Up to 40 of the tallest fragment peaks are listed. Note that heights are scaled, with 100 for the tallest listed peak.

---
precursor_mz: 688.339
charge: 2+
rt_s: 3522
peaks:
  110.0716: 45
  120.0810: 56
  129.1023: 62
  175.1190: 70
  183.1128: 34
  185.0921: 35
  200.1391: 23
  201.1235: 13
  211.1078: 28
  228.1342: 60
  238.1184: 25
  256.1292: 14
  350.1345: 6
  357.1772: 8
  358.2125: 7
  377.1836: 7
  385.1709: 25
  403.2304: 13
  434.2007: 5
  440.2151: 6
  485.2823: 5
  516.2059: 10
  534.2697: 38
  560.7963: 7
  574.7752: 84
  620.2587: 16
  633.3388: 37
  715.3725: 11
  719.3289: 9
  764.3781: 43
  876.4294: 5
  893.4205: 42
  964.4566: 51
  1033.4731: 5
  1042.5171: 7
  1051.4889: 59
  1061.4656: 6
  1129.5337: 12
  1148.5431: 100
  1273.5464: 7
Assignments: 175.1190 y1 +R, 403.2304 y3 +ID, 534.2697 y4 +M, 633.3388 y5 +V, 764.3781 y6 +M, 893.4205 y7 +E, 964.4566 y8 +A, 1051.4889 y9 +S, 1148.5431 y10 +P, 574.7752 y10^2, 228.1342 b2 +IN, 1033.4731 y9-H2O, 211.1078 b2-NH3, 200.1391 a2, 185.0921 internal PS, 238.1184 internal PSA-H2O, 256.1292 internal PSA, 385.1709 internal PSAE
Rank 1: INPSAEMVMIDR - 0.99
Elemental formula: C57H98N16O19S2 | Calculated mass: 1374.6636 Da | Explained intensity: 69% | Bonds covered: 9 of 11 | Species: Mus musculus | Precursor neutral mass: 1374.663 Da | Order taken from the database: I1-N2, I10-D11

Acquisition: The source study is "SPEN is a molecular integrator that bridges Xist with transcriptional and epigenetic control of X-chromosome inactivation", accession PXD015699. Biological source: Mus musculus. Experimental condition: material: nuclear extract; extract: GFP-trap immunoprecipitate. Peptides were produced with trypsin as the protease. For these measurements the instrument was Q Exactive HF-X and fragmentation was done by HCD.